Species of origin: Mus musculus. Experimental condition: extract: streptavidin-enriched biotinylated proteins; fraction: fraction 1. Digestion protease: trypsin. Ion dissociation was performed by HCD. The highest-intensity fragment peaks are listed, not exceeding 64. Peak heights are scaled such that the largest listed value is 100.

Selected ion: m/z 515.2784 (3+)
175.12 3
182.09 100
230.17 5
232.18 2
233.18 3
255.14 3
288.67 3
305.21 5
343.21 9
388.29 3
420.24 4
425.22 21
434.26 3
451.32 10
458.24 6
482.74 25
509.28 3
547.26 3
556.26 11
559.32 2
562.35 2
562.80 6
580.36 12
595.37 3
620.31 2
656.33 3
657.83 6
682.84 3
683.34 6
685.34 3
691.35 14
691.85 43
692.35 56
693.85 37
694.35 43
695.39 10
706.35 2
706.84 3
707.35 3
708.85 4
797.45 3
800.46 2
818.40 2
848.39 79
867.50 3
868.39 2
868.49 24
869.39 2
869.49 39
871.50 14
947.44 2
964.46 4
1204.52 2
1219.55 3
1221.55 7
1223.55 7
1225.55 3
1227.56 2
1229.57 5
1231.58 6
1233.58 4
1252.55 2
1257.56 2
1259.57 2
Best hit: (tmtpro)-DRTGN(deam)DEK(tmtpro) (probable)
Precursor error: -0.1 ppm
Backbone bonds with an ion: 5 of 7
Organism: Mus musculus
Observed mass: 1542.813 Da
Order not fixed by the main ion series: T3-N5
Peak assignments:
288.67	b2(2+)
305.21	intact tag
420.24	b1
425.22	b5(2+)
451.32	y1
482.74	b6(2+)
509.28	p-H2O(3+)
547.26	b7(2+)
559.32	b2-NH3
562.35	y2-H2O
562.80	y7(2+)
580.36	y2
695.39	y3
947.44	b6-NH3
964.46	b6